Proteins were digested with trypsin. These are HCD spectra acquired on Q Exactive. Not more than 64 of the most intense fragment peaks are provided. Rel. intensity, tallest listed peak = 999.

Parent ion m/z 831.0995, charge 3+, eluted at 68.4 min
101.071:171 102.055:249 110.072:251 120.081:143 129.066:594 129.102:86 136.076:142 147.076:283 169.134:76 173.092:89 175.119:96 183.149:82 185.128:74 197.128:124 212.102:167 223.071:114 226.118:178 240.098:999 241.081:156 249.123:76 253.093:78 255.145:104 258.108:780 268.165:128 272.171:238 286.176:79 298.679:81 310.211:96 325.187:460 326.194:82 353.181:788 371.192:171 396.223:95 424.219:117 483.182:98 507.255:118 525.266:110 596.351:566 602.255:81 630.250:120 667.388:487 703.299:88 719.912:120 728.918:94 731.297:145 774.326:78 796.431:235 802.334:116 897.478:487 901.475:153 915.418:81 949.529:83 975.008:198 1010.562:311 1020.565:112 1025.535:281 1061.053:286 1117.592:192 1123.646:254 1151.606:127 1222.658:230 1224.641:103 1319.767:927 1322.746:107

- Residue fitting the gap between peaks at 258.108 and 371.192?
  Gap of 113.084 observed, consistent with residue mass 113.084 for leucine or isoleucine (L/I).

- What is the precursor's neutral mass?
  Evaluating 3 × (m/z − 1.00728) gives 2490.277 Da.

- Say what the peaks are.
  101.071,Q immonium
102.055,a1
110.072,H immonium
120.081,F immonium
169.134,internal-PV-CO
173.092,internal-AT
175.119,y1
185.128,internal-LA
197.128,internal-PV
212.102,internal-NP
240.098,b2-H2O
241.081,b2-NH3
249.123,internal-TF
253.093,internal-DH
255.145,y2-NH3
258.108,b2
268.165,internal-LAT-H2O
272.171,y2
286.176,internal-LAT
298.679,y5++
310.211,internal-PVL
325.187,internal-PLN
353.181,b3-H2O
371.192,b3
396.223,internal-APLN
424.219,b4-H2O
483.182,internal-TEDH
525.266,b5-H2O
596.351,y5
667.388,y6
719.912,y13-H2O++
728.918,y13++
796.431,y7
897.478,y8
901.475,y16++
975.008,y17++
1010.562,y9
1025.535,y18++
1061.053,y19++
1117.592,y20++
1123.646,y10
1319.767,y12

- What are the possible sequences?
  * EQLATFTEDHPVLLTEAPLNPR - high

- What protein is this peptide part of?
  Actin-related protein 1 (Arp1, P45889), residues 97 to 118.